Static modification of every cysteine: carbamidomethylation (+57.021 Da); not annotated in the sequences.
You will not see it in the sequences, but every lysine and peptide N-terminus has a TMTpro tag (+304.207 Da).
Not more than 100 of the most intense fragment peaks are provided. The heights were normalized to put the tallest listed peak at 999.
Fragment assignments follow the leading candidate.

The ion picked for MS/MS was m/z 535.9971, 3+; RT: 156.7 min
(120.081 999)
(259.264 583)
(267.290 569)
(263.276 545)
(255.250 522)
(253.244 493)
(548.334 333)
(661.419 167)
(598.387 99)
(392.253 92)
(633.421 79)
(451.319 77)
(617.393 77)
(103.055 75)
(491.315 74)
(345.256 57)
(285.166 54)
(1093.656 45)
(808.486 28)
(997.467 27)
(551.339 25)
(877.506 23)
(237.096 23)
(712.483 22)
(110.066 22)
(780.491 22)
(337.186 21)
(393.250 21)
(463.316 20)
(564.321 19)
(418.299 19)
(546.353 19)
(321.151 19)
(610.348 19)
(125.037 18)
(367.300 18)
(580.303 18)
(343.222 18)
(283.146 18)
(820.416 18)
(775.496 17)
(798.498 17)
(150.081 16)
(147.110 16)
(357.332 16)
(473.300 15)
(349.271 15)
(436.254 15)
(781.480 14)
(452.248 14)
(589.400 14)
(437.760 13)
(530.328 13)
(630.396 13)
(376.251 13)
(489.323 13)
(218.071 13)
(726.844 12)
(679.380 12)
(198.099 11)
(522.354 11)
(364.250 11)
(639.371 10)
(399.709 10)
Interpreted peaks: y1 +K (451.319) | y2 +F (598.387) | y4 +SI (798.498) | b2 +SV (491.315) | b3 +G (548.334) | b4 +I (661.419) | b5 +F (808.486) | y4-H2O (780.491) | y4-NH3 (781.480) | b2-H2O (473.300) | b6-H2O (877.506) | a1 (364.250) | a2 (463.316) | a4 (633.421) | p-NH3+++ (530.328) | imm F (120.081)
Hits:
- SVGIFSIFK (high, 99%)
Modified residues: only the fixed ones
Molecular formula: C65[13C]14H126N12[15N]4O18
Calculated mass: 1604.9787 Da
Error: -5.7 ppm
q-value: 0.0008
Observed mass: 1604.969 Da
Order not fixed by the main ion series: S1-V2, S6-I7

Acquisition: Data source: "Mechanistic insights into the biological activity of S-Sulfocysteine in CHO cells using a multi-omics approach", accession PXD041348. The sample was obtained from Cricetulus griseus. Conditions of this sample: run type: fraction series; strain: CHO-K1 GS; material: cells; extract: tryptic peptides, high pH reversed-phase fraction; fraction: fraction 4. Enzyme: trypsin. Measurements were performed with timsTOF Pro as the instrument.